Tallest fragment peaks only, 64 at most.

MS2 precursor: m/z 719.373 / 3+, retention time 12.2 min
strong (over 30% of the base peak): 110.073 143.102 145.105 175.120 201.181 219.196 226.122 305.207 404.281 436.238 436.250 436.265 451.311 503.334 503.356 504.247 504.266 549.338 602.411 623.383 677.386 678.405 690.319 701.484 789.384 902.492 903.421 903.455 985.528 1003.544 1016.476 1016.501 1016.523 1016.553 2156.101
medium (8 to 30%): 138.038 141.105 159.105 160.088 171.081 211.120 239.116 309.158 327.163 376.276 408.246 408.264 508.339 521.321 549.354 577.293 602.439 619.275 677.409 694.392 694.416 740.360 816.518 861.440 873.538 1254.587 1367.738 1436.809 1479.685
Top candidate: (itraq8)-MIQPQTHLNVADNSGAR
Confidence in the match: 0.99
Modified residues: an iTRAQ 8-plex tag on the N-terminus | Calculated mass: 2155.1111 Da | Explained intensity: 41% | Cleavages seen: 12 of 16 | Order not fixed by the main ion series: P4-Q5, N13-A16
Fragment matches: [(110.07, "Imm-H"), (175.12, "y1+"), (327.16, "internal PQT"), (408.26, "a1+"), (436.25, "b1+"), (504.25, "y5+"), (549.34, "b2+"), (577.29, "y11++"), (619.28, "y6+"), (677.39, "b3+"), (690.32, "y7+"), (740.36, "y14++"), (789.38, "y8+"), (902.49, "b5+"), (903.42, "y9+"), (985.53, "b6-H2O+"), (1003.54, "b6+"), (1016.52, "y10+"), (1254.59, "y12+"), (1367.74, "b9+"), (2156.10, "precursor+")]

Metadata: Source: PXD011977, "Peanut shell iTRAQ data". The biological material was derived from Arachis hypogaea. The sample: run type: fraction series; material: shell; extract: high-pH reversed-phase peptide fraction; itraq channels: mixed treatment conditions. Proteolytic enzyme: trypsin. Acquired on TripleTOF 5600.